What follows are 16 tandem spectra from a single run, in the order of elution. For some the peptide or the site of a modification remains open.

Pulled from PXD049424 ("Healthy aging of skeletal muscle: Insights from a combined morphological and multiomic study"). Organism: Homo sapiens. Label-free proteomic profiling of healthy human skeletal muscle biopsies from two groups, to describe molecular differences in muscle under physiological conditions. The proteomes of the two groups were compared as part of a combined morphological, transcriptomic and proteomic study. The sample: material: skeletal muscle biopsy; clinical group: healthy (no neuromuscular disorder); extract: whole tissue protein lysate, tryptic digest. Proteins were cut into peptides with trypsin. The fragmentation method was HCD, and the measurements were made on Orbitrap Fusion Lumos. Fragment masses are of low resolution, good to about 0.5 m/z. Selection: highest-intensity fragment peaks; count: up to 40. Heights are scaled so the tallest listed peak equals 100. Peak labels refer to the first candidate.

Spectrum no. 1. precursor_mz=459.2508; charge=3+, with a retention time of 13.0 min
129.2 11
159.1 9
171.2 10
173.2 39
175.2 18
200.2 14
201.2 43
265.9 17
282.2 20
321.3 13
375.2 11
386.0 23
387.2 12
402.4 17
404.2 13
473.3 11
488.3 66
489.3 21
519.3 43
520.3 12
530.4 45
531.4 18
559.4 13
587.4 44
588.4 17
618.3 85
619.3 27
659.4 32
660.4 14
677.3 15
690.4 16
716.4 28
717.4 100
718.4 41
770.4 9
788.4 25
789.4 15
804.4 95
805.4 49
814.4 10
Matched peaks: y1 175.2, y3 402.4, y4 473.3, y5 530.4, y5++ 265.9, y6 659.4, y7 788.4, b3 375.2, b4 488.3, b5 587.4, b6 716.4, y6-H2O++ 321.3, a1 129.2, a5 559.4, b4 M+1 489.3, y5 M+1 531.4, b5 M+1 588.4, y6 M+1 660.4, y7 M+1 789.4
Putative IDs:
1. RMSLVEEGAVKR at M+1, low, 50%

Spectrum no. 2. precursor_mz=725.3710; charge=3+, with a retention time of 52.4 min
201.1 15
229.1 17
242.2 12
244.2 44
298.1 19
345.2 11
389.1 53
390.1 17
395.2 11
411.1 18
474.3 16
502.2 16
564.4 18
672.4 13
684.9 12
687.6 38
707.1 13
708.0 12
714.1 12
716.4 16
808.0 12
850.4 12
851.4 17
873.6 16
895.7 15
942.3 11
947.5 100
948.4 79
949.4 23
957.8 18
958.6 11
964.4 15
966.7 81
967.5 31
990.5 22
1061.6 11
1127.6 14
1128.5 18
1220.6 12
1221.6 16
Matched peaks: y2 244.2, y3 345.2, y9 990.5, y10 1127.6, y10++ 564.4, y12++ 684.9, y14++ 808.0, y15++ 873.6, y17++ 966.7, y18+++ 687.6, b2 242.2, b15++ 851.4, y6-NH3 716.4, b4-NH3 411.1, b6-H2O 672.4
Putative IDs:
1. LKGEMMDLQHGSLFLQTPK at M+1, very low, 35%
2. LKGEMMDLQ(+0.98)HGSLFLQTPK, very low, 25%
The 1 Da shift has two readings: isotope or deamidation.

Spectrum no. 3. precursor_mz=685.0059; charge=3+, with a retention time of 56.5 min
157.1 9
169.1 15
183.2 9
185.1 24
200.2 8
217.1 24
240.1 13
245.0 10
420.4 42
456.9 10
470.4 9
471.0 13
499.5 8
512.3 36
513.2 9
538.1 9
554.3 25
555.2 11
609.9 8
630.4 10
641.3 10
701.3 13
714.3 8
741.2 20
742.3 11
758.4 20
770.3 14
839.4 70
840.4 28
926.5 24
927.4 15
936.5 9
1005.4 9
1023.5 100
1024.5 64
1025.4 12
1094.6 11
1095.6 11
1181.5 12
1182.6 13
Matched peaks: y4 554.3, y5 641.3, y7 839.4, y7++ 420.4, y8 926.5, y9 1023.5, y9++ 512.3, y10 1094.6, y11 1181.5, b2 245.0, b6 630.4, b7 701.3, b8 758.4, y9-H2O 1005.4, a2 217.1, y4 M+1 555.2, y7 M+1 840.4, y8 M+1 927.4, y9 M+1 1024.5
Putative IDs:
1. IMAENAAGISAPSPTSPFYK at M+1, moderate, 80%

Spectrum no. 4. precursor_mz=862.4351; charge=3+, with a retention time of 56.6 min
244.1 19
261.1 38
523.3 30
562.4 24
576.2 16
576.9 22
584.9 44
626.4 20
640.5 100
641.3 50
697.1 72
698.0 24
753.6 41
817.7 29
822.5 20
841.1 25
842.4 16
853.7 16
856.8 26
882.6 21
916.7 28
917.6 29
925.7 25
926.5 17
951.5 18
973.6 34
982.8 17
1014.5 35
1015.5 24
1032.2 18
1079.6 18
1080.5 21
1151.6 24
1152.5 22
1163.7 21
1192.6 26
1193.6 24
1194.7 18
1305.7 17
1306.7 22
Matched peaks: y2 261.1, y4 523.3, y7 822.5, y8 951.5, y9 1080.5, y10 1193.6, y11 1306.7, b7 842.4, b9 1014.5, b10 1151.6, b11++ 640.5, b12++ 697.1, b13++ 753.6, b15++ 882.6, b17++ 982.8, b18++ 1032.2, y2-NH3 244.1, b17-H2O++ 973.6, b10++ or y15-H2O+++ 576.2, prec-H2O+++ 856.8, b9 M+1 1015.5, b10 M+1 1152.5, y10 M+1 1194.7
Putative IDs:
1. TNIDRLEGDHQLLQ(+0.98)ESLVFDNK, moderate, 65%
2. TNIDRLEGDHQ(+0.98)LLQESLVFDNK, very low, 20%
3. TN(+0.98)IDRLEGDHQLLQESLVFDNK, very low, 5%
The peaks do not settle the modification site.

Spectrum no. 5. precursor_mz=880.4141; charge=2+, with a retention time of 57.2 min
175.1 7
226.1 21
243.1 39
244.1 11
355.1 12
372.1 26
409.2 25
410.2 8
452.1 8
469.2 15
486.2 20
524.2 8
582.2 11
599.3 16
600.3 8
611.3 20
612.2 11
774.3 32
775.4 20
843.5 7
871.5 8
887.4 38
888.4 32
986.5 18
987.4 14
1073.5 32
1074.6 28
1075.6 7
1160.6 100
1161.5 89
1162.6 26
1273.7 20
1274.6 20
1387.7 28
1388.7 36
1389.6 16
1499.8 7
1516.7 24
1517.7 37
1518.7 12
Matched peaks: y1 175.1, y3 409.2, y4 524.2, y5 611.3, y6 774.3, y7 887.4, y8 986.5, y9 1073.5, y10 1160.6, y11 1273.7, y12 1387.7, y13 1516.7, b2 243.1, b3 372.1, b4 486.2, b5 599.3, y13-NH3 1499.8, b2-NH3 226.1, b3-NH3 355.1, b4-NH3 469.2, b5-NH3 582.2, y3 M+1 410.2, b5 M+1 600.3, y5 M+1 612.2, y6 M+1 775.4, y8 M+1 987.4, y10 M+1 1161.5
Putative IDs:
1. NQENISSVLYSDSFR at M+1, moderate, 70%

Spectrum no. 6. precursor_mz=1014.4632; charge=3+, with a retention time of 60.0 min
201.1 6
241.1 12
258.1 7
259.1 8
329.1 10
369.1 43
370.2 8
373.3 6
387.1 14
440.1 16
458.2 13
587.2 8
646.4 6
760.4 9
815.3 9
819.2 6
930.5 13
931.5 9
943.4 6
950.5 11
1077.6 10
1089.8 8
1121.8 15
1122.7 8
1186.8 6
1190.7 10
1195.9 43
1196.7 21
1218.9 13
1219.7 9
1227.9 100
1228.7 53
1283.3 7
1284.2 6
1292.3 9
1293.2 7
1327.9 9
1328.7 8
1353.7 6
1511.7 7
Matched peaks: y3 373.3, y6 646.4, y7 760.4, y9 930.5, y10 1077.6, y11 1190.7, y12 1353.7, y14 1511.7, y21++ 1121.8, y23++ 1227.9, y24++ 1292.3, y25++ 1327.9, b2 259.1, b3 387.1, b4 458.2, b5 587.2, y24-H2O++ 1283.3, b2-H2O 241.1, b3-H2O 369.1, b4-H2O 440.1, b3-H2O M+1 370.2, y9 M+1 931.5
Putative IDs:
1. EEQAEPDGTEEADKSAYLM(+15.99)GLNSADLLK at M+1, moderate, 65%

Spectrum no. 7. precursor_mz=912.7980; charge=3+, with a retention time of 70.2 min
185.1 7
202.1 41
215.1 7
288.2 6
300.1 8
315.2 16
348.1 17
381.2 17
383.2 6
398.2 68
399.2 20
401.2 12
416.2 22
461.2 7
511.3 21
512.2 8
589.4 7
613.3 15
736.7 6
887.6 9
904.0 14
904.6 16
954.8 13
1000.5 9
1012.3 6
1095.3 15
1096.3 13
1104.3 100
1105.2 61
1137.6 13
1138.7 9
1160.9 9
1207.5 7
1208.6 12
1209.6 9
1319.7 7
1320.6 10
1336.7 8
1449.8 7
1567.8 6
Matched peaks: y3 348.1, y4 461.2, y5 589.4, y8 887.6, y9 1000.5, y10 1137.6, y11 1208.6, y12 1336.7, y13 1449.8, y16++ 904.0, y17++ 954.8, y18++ 1012.3, y20++ 1104.3, y20+++ 736.7, y21++ 1160.9, b2 202.1, b3 315.2, b4 416.2, y12-NH3 1319.7, y20-H2O++ 1095.3, b2-NH3 185.1, b4-H2O 398.2, b5-H2O 511.3, y10 M+1 1138.7, y11 M+1 1209.6
Putative IDs:
1. SNITIPSDTPEMLQAHINALQISNK at M+1, very low, 25%
2. SNITIPSDTPEMLQ(+0.98)AHINALQISNK, very low, 10%

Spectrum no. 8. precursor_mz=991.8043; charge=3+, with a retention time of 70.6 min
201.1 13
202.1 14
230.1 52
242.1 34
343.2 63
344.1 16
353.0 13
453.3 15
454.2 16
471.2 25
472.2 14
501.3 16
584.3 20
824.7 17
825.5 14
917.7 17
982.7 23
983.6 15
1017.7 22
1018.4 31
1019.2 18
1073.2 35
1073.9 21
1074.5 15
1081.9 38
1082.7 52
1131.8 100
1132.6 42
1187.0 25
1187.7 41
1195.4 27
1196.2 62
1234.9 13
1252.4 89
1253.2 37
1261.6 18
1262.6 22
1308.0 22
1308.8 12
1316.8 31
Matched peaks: y4 501.3, y10 1261.6, y14++ 824.7, y16++ 917.7, y18++ 1017.7, y19++ 1081.9, y20++ 1131.8, y21++ 1195.4, y22++ 1252.4, b2 230.1, b3 343.2, b4 471.2, b5 584.3, y2-H2O 242.1, b4-H2O 453.3, b4-NH3 454.2, a2 202.1, y21-NH3++ or y21-H2O++ 1187.0
Putative IDs:
1. NDLQLQVQ(+0.98)AEADSLADAEERC(+57.02)DQLIK, very low, 25%
2. NDLQLQVQAEADSLADAEERC(+57.02)DQ(+0.98)LIK, very low, 5%
The peaks do not settle the modification site.

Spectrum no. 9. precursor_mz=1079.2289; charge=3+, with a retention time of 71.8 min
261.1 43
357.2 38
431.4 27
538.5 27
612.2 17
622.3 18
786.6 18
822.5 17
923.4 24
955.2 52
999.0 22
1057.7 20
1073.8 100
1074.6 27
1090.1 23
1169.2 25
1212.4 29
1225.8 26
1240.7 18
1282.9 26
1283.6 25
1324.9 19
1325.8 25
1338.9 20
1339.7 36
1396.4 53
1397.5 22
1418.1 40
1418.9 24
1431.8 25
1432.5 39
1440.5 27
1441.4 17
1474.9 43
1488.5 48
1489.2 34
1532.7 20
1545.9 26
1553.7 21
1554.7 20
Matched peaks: y2 261.1, y7 786.6, y10 1057.7, y14 1553.7, y19++ 999.0, b3 357.2, b6 622.3, b8 822.5, b12 1240.7, b21++ 1090.1, b23++ 1169.2, b24++ 1225.8, b25++ 1282.9, b26++ 1338.9, b27++ 1396.4, b28++ 1431.8, b29++ 1488.5, a13 1325.8, y28++ or b14 1440.5, y14 M+1 1554.7
Putative IDs:
1. RTVPPAVTGITFLSGGQSEEEASINLNAINK + a sodium ion in place of a proton (+21.982 Da) (site open), high, 90%

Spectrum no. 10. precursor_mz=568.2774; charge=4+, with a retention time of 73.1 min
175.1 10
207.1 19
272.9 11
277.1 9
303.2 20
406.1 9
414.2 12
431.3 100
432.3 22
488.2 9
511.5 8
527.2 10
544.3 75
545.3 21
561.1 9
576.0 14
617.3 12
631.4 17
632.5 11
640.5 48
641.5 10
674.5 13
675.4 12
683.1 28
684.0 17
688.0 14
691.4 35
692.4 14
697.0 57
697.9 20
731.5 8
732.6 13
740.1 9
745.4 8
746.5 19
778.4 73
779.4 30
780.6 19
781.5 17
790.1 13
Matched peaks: y1 175.1, y2 303.2, y3 432.3, y4 545.3, y6 779.4, y9++ 561.1, b4 488.2, b5 617.3, b6 745.4, b8++ 511.5, b10++ 640.5, b11++ 697.0, b12++ 746.5, b13++ 790.1, y3-H2O 414.2, b10-H2O++ 631.4, b11-H2O++ 688.0, b9++ or b14+++ 576.0, y6 M+1 780.6
Putative IDs:
1. SERDEKEFEELVSFIQ(+0.98)QR, low, 55%
2. SERDEKEFEELVSFIQQR at M+1, very low, 20%
3. SERDEKEFEELVSFIQQ(+0.98)R, very low, 10%

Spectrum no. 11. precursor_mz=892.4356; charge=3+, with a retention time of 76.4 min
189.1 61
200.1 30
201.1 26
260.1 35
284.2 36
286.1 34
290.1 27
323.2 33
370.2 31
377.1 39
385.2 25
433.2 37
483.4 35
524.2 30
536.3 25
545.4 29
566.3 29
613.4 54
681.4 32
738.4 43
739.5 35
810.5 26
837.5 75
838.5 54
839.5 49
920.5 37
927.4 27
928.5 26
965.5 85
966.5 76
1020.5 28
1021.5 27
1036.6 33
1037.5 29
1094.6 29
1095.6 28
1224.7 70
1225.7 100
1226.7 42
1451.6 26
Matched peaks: y2 189.1, y3 260.1, y6 545.4, y13 1225.7, y13++ 613.4, b4 524.2, b10 1020.5, b22++ 1094.6, b3-H2O 377.1, y13 M+1 1226.7
Putative IDs:
1. FSC(+57.02)EPAGGLTSLTEPPKGPGFGVQ(+0.98)AGL, low, 60%
2. FSC(+57.02)EPAGGLTSLTEPPKGPGFGVQAGL at M+1, very low, 5%
The 1 Da shift has two readings: isotope or deamidation.

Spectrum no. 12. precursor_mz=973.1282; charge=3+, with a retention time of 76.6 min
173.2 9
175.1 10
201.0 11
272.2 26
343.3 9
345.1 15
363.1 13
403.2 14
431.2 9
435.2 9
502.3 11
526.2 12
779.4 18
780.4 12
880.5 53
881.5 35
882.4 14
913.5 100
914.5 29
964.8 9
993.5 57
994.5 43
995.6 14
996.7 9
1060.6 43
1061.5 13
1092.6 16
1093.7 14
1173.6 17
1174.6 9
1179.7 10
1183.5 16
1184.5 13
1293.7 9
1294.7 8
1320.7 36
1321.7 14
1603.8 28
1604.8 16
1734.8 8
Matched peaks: y1 175.1, y3 403.2, y4 502.3, y6 779.4, y7 880.5, y8 993.5, y9 1092.6, y10 1179.7, y12 1293.7, b3 363.1, b4 526.2, b9 1183.5, b3-H2O 345.1, b19-H2O++ 1060.6, y6 M+1 780.4, y7 M+1 881.5, y8 M+1 994.5, b9 M+1 1184.5, y12 M+1 1294.7
Putative IDs:
1. DSC(+57.02)YLTWKEPLDDGGSVITNYVVER at M+1, moderate, 80%

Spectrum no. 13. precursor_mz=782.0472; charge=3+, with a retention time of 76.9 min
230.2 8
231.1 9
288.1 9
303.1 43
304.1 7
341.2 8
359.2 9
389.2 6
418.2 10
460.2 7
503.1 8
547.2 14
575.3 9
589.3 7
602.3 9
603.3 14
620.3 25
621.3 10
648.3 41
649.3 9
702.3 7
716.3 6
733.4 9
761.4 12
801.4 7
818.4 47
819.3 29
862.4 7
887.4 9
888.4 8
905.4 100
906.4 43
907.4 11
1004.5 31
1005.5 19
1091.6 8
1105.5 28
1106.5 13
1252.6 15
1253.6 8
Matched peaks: y2 303.1, y3 418.2, y4 547.2, y5 648.3, y6 761.4, y7 818.4, y8 905.4, y9 1004.5, y10 1105.5, y11 1252.6, b6 620.3, b7 733.4, b10 1091.6, y7-NH3 801.4, y8-H2O 887.4, b3-H2O 288.1, b4-H2O 389.2, b6-H2O 602.3, b6-NH3 603.3, b7-NH3 716.3, y9++ or b5-H2O 503.1, b6 M+1 621.3, y5 M+1 649.3, y7 M+1 819.3, y8 M+1 906.4, y9 M+1 1005.5, y10 M+1 1106.5, y11 M+1 1253.6
Putative IDs:
1. ASFTNVIETQFTVSGLTEDQR at M+1, low, 40%
2. ASFTNVIETQ(+0.98)FTVSGLTEDQR, very low, 35%
3. ASFTN(+0.98)VIETQFTVSGLTEDQR, very low, 5%

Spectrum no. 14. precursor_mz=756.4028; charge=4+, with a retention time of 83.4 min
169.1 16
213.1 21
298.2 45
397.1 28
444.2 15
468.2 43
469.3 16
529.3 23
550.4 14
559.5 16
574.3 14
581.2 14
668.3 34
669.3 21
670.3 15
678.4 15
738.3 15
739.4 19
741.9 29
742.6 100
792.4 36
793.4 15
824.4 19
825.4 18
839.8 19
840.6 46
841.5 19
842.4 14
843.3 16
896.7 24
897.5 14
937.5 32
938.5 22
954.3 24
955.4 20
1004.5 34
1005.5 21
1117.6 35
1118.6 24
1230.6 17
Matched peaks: y7 670.3, y9 841.5, y15++ 741.9, y17++ 839.8, y18++ 896.7, b7 678.4, b8 792.4, b10 1004.5, b11 1117.6, b11++ 559.5, b12 1230.6, y9-NH3 824.4, y10-NH3 937.5, b5 or b11-H2O++ 550.4, b8 M+1 793.4, y10-NH3 M+1 938.5, b10 M+1 1005.5, b11 M+1 1118.6
Putative IDs:
1. HIADLAGNPDLILPVPAFNVINGGSHAGNK at M+1, low, 45%
2. HIADLAGNPDLILPVPAFNVIN(+0.98)GGSHAGNK, very low, 30%
3. HIADLAGNPDLILPVPAFN(+0.98)VINGGSHAGNK, very low, 5%

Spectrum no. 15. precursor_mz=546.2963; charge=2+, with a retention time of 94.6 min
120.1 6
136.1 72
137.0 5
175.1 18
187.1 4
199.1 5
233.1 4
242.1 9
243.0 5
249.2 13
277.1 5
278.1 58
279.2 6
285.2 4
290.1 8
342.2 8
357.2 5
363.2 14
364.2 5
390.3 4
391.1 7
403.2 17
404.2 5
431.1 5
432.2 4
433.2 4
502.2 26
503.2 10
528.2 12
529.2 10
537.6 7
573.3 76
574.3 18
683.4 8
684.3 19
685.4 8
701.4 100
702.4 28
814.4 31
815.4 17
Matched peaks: y1 175.1, y2 290.1, y3 403.2, y5 573.3, y6 701.4, y7 814.4, b3 278.1, b4 391.1, y6-H2O 683.4, y6-NH3 684.3, y6-H2O++ 342.2, a4 363.2, y4 or b5-NH3 502.2, Imm-Y 136.1, y3 M+1 404.2, y5 M+1 574.3, y6-NH3 M+1 685.4, y6 M+1 702.4, y7 M+1 815.4
Putative IDs:
1. GGYIQAVLDR, very high, 99%

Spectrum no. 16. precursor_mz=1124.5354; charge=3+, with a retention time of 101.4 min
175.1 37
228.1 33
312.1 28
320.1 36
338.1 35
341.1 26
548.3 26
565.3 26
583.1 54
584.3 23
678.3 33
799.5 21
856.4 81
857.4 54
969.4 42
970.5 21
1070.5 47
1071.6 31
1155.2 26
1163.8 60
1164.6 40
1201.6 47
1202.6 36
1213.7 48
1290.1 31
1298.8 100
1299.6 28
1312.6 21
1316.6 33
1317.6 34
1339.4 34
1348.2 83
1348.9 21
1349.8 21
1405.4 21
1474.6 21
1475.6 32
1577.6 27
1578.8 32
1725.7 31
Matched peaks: y2 312.1, y5 583.1, y7 799.5, y8 856.4, y9 969.4, y10 1070.5, y11 1201.6, y12 1316.6, y14 1474.6, y15 1577.6, y22++ 1163.8, b3 338.1, b5 565.3, b6 678.3, y22-NH3++ 1155.2, b3-H2O 320.1, b5-NH3 548.3, y1 or b2 175.1, y5 M+1 584.3, y8 M+1 857.4, y9 M+1 970.5, y10 M+1 1071.6, y11 M+1 1202.6, y12 M+1 1317.6, y15 M+1 1578.8
Putative IDs:
1. SSYLNIVGLVGSIDNDFCGTDMTIGTDSALHR, high, 90%